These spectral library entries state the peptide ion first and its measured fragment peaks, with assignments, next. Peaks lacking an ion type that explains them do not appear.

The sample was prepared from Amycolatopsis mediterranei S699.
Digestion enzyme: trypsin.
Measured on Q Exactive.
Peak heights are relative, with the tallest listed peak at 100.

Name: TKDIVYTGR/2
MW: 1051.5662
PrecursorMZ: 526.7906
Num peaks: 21
74.06 26 a1
84.08 95 immonium K-NH3
86.10 34 immonium L/I
88.04 10 immonium D
136.08 25 immonium Y
158.09 10 y1-NH3
175.12 32 y1
212.14 27 b2-H2O
230.15 73 b2
232.14 9 y2
316.16 15 y3-NH3
327.16 15 b3-H2O
333.19 20 y3
345.18 57 b3
458.26 11 b4
479.23 9 y4-NH3
496.25 60 y4
518.28 8 p-NH3++
595.32 78 y5
708.40 47 y6
823.43 100 y7
Match confidence: firm, 99%

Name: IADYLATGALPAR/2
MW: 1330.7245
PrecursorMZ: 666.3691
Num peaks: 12
136.08 29 immonium Y
157.13 13 a2
175.12 13 y1
185.13 11 b2
300.15 42 b3
350.13 10 int ADY
435.22 15 a4
463.21 15 b4
584.35 28 y6
685.39 49 y7
756.43 100 y8
869.51 42 y9
Match confidence: firm, 99%

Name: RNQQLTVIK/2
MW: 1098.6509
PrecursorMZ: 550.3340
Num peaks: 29
84.04 7 immonium Q-NH3
84.08 36 immonium K-NH3
86.10 100 immonium L/I
101.07 12 immonium Q
129.10 55 y1-H2O
130.09 47 y1-NH3
147.11 91 y1
173.13 4 int TV-CO
201.12 5 int TV
242.19 10 y2-H2O
260.20 52 y2
264.14 5 b4++
320.68 9 b5++
359.27 7 y3
362.20 36 b6-H2O++
371.20 28 b6++
411.73 12 b7-H2O++
460.31 6 y4
527.27 16 b4
541.33 4 p-H2O++
612.35 6 a5
640.35 19 b5
723.39 27 b6-H2O
741.41 40 b6
812.47 46 a7
823.44 6 b7-NH3
840.47 92 b7
925.56 30 a8
953.55 34 b8
Match confidence: firm, 99%

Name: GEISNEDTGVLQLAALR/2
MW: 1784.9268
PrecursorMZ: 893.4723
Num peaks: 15
175.12 18 y1
187.07 26 b2
288.20 16 y2
300.16 22 b3
359.24 32 y3
430.28 30 y4
543.36 52 y5
671.41 32 y6
784.50 87 y7
940.59 100 y9
1041.63 63 y10
1156.65 71 y11
1285.68 18 y12
1399.74 29 y13
1486.76 23 y14
Match confidence: firm, 99%

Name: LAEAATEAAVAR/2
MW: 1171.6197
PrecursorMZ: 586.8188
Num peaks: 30
84.04 12 immonium E-H2O
86.10 100 immonium L/I
102.05 13 immonium E
143.08 3 int AA
155.08 7 int AT-H2O
157.13 53 a2
173.09 14 int AT
175.12 29 y1
183.08 3 int AE-H2O
185.13 79 b2
201.09 27 int AE
246.16 10 y2
254.11 3 int AEA-H2O
272.12 22 int AEA
314.17 30 b3
343.16 8 int AEAA
345.23 8 y3
357.21 3 a4
385.21 13 b4
416.26 20 y4
487.30 36 y5
616.34 41 y6
717.39 78 y7
770.42 6 y8-H2O
788.42 67 y8
841.44 4 y9-H2O
859.46 57 y9
970.49 4 y10-H2O
988.50 37 y10
1059.54 17 y11
Match confidence: firm, 99%

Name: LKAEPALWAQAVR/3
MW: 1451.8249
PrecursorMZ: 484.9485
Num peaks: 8
159.09 100 immonium W
175.12 34 y1
345.22 14 y3
473.28 42 y4
544.32 80 y5
610.35 30 b6
723.44 29 b7
730.39 49 y6
Match confidence: firm, 99%